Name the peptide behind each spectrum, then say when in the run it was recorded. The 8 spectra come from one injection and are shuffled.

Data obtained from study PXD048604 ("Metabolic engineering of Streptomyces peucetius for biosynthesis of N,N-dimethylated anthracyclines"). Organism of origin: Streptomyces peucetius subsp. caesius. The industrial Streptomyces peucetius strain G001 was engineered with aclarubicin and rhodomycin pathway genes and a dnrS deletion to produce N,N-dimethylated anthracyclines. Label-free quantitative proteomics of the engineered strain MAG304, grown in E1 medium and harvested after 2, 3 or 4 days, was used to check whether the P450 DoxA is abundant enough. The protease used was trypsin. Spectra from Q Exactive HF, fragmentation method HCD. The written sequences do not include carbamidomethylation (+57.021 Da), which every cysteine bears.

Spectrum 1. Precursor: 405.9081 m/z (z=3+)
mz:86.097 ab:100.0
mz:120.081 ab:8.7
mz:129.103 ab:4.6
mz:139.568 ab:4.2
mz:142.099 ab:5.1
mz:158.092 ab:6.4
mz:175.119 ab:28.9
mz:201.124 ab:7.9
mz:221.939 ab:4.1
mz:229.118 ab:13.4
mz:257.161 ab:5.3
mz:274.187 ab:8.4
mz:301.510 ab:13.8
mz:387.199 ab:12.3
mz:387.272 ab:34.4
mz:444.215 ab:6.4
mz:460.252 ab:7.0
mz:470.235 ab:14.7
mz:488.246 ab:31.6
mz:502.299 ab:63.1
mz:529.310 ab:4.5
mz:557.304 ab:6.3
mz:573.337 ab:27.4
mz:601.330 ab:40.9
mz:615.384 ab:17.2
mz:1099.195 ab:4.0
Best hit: RTETLIDLVR (confidence 0.99)
Peak assignments:
86.10,L/I immonium
158.09,y1-NH3
175.12,y1
201.12,int ID-CO
229.12,int ID
257.16,y2-NH3
274.19,y2
387.20,b3
387.27,y3
460.25,a4
470.24,b4-H2O
488.25,b4
502.30,y4
573.34,a5
601.33,b5
615.38,y5
Retention time: 47.4 min

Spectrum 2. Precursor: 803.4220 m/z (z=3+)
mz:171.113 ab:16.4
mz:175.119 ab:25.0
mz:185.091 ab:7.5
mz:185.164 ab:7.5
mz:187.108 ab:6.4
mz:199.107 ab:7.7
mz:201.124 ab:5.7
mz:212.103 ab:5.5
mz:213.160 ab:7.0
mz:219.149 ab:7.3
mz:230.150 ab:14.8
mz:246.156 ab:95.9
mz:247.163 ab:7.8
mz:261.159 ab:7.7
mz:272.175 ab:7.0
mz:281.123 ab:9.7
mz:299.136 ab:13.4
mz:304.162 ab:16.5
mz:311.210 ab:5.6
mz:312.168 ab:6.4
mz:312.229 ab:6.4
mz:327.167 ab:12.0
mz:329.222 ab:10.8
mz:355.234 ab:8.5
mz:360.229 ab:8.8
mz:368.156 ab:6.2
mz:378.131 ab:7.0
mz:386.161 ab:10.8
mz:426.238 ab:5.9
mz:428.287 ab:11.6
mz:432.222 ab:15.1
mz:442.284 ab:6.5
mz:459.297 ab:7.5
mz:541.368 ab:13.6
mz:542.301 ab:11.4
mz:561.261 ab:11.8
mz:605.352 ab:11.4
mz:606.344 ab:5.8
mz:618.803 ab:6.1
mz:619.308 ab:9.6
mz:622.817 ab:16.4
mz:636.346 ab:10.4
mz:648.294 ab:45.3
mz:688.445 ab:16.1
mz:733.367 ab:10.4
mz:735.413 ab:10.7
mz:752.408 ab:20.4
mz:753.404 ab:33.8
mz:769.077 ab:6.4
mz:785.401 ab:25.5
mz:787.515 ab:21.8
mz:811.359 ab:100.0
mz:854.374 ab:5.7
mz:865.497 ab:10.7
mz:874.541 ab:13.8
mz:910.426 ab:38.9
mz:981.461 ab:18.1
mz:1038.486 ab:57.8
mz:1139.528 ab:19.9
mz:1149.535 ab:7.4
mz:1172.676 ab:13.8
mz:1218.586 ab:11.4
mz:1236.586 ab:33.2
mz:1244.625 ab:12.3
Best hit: TKVVLFVSPSNPTGAVYSEADAR (confidence 0.99)
Peak assignments:
171.11,int AV
175.12,y1
185.09,int SP
185.16,int VL-CO
187.11,int VS
199.11,int PT
212.10,int NP
213.16,int VL
230.15,b2
246.16,y2
261.16,int LF
281.12,int PSN-H2O
299.14,int PSN
311.21,b3-H2O
312.23,int VVL
327.17,int PTGA
329.22,b3
360.23,int VLF
426.24,int PTGAV
428.29,b4
432.22,y4
459.30,int VVLF
541.37,b5
561.26,y5
618.80,y12^2
648.29,y6
688.45,b6
787.52,b7
811.36,y7
874.54,b8
910.43,y8
981.46,y9
1038.49,y10
1139.53,y11
1172.68,b11
1218.59,y12-H2O
1236.59,y12
Retention time: 48.6 min

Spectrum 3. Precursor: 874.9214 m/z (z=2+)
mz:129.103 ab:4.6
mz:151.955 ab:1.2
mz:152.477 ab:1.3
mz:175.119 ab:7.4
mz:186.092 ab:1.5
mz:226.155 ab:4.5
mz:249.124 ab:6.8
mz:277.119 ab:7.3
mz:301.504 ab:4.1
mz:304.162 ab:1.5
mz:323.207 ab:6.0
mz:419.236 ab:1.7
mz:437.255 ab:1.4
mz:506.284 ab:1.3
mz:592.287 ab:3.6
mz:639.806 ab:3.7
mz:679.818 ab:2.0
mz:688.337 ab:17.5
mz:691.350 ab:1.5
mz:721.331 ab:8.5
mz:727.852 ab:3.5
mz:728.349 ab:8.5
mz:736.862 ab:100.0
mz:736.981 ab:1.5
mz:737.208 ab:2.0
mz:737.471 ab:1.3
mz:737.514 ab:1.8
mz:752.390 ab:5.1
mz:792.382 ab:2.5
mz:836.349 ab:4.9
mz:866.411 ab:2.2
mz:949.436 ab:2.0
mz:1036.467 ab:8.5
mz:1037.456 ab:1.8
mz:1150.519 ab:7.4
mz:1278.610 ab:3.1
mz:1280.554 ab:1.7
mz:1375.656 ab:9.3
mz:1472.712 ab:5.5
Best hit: FEPPKNSIDECKER (confidence 0.99)
Peak assignments:
175.12,y1
226.16,int PK
249.12,a2
277.12,b2
304.16,y2
323.21,int PPK
592.29,y4
639.81,y10^2
679.82,y11-NH3^2
688.34,y11^2
721.33,y5
727.85,y12-H2O^2
728.35,y12-NH3^2
736.86,y12^2
792.38,y13-H2O^2
836.35,y6
866.41,precursor-NH3^2
949.44,y7
1036.47,y8
1150.52,y9
1278.61,y10
1375.66,y11
1472.71,y12
Retention time: 24.4 min

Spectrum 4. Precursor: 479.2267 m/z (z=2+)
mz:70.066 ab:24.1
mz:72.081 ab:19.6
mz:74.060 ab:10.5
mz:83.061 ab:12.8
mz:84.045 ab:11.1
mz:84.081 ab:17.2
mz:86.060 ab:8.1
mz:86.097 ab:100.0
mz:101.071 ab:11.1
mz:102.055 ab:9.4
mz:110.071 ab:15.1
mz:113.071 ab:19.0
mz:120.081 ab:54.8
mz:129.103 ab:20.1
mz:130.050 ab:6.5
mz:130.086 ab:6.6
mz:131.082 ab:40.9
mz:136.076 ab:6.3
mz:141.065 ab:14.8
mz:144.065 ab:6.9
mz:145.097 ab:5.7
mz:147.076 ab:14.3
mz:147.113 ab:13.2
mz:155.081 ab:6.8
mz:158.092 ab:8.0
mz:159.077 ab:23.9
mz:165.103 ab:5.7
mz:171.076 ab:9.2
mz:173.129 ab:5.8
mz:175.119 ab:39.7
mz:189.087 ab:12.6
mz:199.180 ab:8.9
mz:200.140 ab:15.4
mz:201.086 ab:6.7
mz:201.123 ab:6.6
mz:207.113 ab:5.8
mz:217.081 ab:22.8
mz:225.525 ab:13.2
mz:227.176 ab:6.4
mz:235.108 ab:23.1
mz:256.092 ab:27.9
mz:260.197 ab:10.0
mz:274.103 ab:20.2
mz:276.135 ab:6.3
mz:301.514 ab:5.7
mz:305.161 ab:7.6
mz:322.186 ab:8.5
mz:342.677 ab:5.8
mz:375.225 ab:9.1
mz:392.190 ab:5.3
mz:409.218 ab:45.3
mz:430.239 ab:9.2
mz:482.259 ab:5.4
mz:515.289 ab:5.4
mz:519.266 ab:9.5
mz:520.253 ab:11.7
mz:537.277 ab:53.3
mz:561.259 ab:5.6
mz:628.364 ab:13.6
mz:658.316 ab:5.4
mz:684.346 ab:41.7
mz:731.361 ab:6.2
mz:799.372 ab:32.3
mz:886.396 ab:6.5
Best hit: ASDFQSFR (confidence 0.99)
Peak assignments:
84.05,Q-NH3 immonium
101.07,Q immonium
120.08,F immonium
131.08,a2
141.07,b2-H2O
158.09,y1-NH3
159.08,b2
175.12,y1
207.11,int SF-CO
235.11,int SF
256.09,b3-H2O
274.10,b3
276.14,int FQ
305.16,y2-NH3
322.19,y2
342.68,y5^2
392.19,y3-NH3
409.22,y3
519.27,y4-H2O
520.25,y4-NH3
537.28,y4
684.35,y5
799.37,y6
886.40,y7
Retention time: 30.9 min

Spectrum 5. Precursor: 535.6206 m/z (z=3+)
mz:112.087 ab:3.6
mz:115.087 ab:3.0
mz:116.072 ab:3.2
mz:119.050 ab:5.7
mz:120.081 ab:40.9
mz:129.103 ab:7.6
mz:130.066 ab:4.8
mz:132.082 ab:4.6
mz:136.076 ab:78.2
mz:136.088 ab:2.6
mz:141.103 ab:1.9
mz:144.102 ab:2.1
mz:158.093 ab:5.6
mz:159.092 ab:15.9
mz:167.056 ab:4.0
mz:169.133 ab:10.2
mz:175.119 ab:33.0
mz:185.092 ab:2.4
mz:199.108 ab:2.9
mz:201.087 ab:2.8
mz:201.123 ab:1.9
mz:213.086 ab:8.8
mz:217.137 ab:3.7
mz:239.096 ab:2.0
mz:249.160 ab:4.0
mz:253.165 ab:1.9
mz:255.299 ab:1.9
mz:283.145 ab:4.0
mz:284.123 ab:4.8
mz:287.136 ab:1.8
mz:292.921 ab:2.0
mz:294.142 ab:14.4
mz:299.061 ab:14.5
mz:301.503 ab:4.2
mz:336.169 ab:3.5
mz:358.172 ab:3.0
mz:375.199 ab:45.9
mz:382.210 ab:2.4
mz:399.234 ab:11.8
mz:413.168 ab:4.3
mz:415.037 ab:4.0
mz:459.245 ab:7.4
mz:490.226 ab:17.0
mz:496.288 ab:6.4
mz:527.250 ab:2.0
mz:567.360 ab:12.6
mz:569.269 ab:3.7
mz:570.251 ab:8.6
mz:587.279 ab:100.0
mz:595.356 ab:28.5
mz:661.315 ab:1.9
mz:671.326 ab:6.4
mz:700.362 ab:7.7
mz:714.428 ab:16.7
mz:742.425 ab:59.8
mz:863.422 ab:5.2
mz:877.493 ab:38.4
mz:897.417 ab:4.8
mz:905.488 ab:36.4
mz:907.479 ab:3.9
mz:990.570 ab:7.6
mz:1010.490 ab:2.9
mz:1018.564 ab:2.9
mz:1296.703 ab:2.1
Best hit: RLEPVFYIPDAER (confidence 0.99)
Peak assignments:
112.09,R-NH3 immonium
120.08,F immonium
136.08,Y immonium
158.09,y1-NH3
175.12,y1
185.09,int PD-CO
201.09,int AE
213.09,int PD
253.17,b2-NH3
284.12,int PDA
287.14,y2-NH3
294.14,y5^2
358.17,y3-NH3
375.20,y3
382.21,b3-NH3
399.23,b3
413.17,int PDAE
490.23,y4
496.29,b4
567.36,a5
569.27,y5-H2O
570.25,y5-NH3
587.28,y5
595.36,b5
700.36,y6
714.43,a6
742.43,b6
863.42,y7
877.49,a7
905.49,b7
990.57,a8
1010.49,y8
1018.56,b8
Retention time: 50.6 min

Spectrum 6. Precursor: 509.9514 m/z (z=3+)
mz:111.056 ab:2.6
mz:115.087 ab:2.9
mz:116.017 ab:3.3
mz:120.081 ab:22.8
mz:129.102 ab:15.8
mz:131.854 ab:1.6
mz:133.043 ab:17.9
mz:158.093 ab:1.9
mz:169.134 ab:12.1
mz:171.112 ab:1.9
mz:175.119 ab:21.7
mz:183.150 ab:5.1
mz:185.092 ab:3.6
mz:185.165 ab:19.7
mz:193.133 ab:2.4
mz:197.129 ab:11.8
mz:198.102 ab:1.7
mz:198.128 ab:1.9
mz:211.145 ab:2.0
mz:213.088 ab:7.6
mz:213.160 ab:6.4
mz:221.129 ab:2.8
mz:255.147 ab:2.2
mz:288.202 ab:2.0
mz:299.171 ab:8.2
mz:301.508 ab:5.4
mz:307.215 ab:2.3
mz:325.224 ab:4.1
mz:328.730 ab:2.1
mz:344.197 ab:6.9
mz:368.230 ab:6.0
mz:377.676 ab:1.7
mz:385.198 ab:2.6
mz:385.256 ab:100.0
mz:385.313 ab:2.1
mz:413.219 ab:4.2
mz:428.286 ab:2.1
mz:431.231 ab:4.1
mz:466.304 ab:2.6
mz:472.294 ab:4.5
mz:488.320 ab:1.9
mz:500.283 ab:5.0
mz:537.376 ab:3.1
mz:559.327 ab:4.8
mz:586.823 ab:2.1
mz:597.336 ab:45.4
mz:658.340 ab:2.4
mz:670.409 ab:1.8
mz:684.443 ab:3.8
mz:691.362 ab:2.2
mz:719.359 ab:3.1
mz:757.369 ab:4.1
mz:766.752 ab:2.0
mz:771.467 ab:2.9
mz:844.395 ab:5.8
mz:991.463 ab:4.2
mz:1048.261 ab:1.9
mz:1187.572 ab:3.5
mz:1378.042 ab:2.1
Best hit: VLKPVFSCPDPIR (confidence 0.99)
Peak assignments:
120.08,F immonium
133.04,C(cam) immonium
158.09,y1-NH3
169.13,int PV-CO
175.12,y1
185.09,int PD-CO
185.17,a2
193.13,y3^2
197.13,int PV
211.15,b4-NH3^2
213.09,int PD
213.16,b2
288.20,y2
299.17,y5^2
325.22,int KPV
344.20,int PVF
368.23,y3-NH3
385.26,y3
431.23,int PVFS
472.29,int KPVF
500.28,y4
537.38,b5
597.34,y5
658.34,y11^2
684.44,b6
757.37,y6
771.47,b7
844.40,y7
991.46,y8
1187.57,y10
Retention time: 42.8 min

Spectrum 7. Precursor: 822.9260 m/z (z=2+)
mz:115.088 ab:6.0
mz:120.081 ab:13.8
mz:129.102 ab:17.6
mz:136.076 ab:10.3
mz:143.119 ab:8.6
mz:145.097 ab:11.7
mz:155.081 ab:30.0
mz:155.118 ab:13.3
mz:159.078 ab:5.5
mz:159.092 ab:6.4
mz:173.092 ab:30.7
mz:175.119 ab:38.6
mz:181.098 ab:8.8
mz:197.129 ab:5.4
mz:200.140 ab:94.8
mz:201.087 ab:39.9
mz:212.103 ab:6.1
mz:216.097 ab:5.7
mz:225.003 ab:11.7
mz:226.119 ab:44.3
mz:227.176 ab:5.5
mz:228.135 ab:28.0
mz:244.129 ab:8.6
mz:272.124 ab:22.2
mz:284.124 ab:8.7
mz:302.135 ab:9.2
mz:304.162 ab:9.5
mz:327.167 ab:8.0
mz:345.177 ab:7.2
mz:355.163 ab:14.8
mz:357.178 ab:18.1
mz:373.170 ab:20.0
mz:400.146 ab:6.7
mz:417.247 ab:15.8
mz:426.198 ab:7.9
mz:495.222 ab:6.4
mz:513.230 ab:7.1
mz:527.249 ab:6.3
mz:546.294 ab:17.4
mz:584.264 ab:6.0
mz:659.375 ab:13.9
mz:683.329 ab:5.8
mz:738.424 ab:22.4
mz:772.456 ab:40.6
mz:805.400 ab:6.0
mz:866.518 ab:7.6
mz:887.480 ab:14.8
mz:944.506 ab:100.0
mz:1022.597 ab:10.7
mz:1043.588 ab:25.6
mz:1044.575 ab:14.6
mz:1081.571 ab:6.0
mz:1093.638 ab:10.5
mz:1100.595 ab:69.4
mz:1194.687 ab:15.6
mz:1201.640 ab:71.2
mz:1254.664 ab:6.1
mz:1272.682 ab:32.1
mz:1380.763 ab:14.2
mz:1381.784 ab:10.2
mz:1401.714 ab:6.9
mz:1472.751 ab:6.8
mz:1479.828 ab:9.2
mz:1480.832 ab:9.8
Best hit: ATAEATGVGDLLEIER (confidence 0.99)
Peak assignments:
145.10,a2
155.08,b2-H2O
159.08,int TG
173.09,b2
175.12,y1
201.09,int AE
226.12,b3-H2O
227.18,int LL
244.13,b3
272.12,int AEA
284.12,int TAE-H2O
302.14,int TAE
304.16,y2
345.18,a4
355.16,b4-H2O
373.17,b4
417.25,y3
426.20,b5-H2O
527.25,b6-H2O
546.29,y4
584.26,b7-H2O
659.38,y5
683.33,b8-H2O
772.46,y6
887.48,y7
944.51,y8
1043.59,y9
1081.57,b12-H2O
1100.60,y10
1201.64,y11
1254.66,y12-H2O
1272.68,y12
1401.71,y13
1472.75,y14
Retention time: 52.6 min

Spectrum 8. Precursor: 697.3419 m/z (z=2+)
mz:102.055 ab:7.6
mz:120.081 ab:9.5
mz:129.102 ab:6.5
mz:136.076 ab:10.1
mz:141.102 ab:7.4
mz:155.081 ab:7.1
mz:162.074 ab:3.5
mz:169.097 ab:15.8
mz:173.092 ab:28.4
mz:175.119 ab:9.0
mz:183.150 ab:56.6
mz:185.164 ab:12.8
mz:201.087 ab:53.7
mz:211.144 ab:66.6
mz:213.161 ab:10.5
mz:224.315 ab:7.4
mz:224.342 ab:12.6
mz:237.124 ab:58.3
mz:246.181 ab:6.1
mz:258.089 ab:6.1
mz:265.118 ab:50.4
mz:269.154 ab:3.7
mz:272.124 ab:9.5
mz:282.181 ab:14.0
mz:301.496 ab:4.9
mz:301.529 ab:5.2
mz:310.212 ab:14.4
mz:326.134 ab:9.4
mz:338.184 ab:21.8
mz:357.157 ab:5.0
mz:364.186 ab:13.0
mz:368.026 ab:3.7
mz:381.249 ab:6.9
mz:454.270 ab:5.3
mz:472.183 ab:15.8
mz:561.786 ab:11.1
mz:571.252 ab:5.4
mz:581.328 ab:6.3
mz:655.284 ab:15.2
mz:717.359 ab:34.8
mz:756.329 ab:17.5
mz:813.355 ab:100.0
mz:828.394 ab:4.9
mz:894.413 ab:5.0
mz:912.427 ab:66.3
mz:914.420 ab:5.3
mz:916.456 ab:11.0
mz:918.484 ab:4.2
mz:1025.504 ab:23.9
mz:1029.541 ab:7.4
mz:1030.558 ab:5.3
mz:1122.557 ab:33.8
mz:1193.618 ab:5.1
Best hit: AEAPLVGTGMEYR (confidence 0.99)
Peak assignments:
102.06,E immonium
136.08,Y immonium
141.10,int AP-CO
169.10,int AP
173.09,a2
175.12,y1
183.15,int PL-CO
185.16,int LV-CO
201.09,b2
211.14,int PL
213.16,int LV
272.12,b3
282.18,int APL
310.21,int PLV
338.18,y2
381.25,int APLV
561.79,y10^2
581.33,b6
655.28,y5
756.33,y6
813.36,y7
894.41,y8-H2O
912.43,y8
1025.50,y9
1122.56,y10
1193.62,y11
Retention time: 39.9 min